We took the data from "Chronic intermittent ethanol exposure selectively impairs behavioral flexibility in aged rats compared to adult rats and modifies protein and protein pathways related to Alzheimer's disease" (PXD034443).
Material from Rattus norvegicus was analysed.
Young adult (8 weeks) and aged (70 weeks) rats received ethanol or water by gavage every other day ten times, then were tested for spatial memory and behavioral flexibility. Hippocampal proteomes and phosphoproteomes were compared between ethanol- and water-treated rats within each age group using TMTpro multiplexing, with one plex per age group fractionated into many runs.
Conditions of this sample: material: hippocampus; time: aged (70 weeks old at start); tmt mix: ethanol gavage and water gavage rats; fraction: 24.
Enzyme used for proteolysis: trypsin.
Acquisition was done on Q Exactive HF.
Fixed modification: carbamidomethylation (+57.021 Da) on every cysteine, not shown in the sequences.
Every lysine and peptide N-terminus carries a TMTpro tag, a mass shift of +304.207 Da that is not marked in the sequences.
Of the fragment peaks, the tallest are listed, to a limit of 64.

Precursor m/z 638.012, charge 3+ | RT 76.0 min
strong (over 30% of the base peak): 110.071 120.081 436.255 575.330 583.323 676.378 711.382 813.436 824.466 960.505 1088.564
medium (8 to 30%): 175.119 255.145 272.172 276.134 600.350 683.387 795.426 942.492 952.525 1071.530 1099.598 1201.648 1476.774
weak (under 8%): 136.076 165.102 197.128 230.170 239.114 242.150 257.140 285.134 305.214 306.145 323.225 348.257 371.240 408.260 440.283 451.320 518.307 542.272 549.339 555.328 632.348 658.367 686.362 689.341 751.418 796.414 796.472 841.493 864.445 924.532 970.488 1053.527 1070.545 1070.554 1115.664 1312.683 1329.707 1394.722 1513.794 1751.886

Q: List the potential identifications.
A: MFQIQFHTGFVPR (99%)

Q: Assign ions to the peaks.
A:
* 711.382 = b3
* 676.378 = y6
* 813.436 = y7
* 110.071 = immonium H
* 960.505 = y8
* 120.081 = immonium F
* 583.323 = b2
* 436.255 = b1
* 575.330 = y5
* 824.466 = b4
* 1088.564 = y9
* 952.525 = b5
* 255.145 = y2-NH3
* 272.172 = y2
* 1201.648 = y10
* 795.426 = y7-H2O
* 1099.598 = b6
* 1476.774 = y12
* 683.387 = a3
* 1071.530 = y9-NH3
* 175.119 = y1
* 276.134 = int(FQ)
* 942.492 = y8-H2O
* 285.134 = int(FH)
* 1329.707 = y11
* 305.214 = tag ion
* 796.472 = a4
* 306.145 = int(TGF)
* 239.114 = int(HT)
* 555.328 = a2
* 518.307 = y4
* 408.260 = a1
* 257.140 = int(FH-CO)
* 371.240 = y3
* 242.150 = int(QI)
* 924.532 = a5
* 796.414 = y7-NH3
* 658.367 = y6-H2O
* 1394.722 = b9
* 1312.683 = y11-NH3
* 197.128 = int(VP)
* 1070.554 = y9-H2O

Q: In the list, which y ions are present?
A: y1, y2, y3, y4, y5, y6, y7, y8, y9, y10, y11 and y12.

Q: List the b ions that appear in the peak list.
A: b1, b2, b3, b4, b5, b6 and b9.

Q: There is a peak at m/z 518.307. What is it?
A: m/z 518.307 is identified as y4, representing the last 4 residues (FVPR), charge 1+.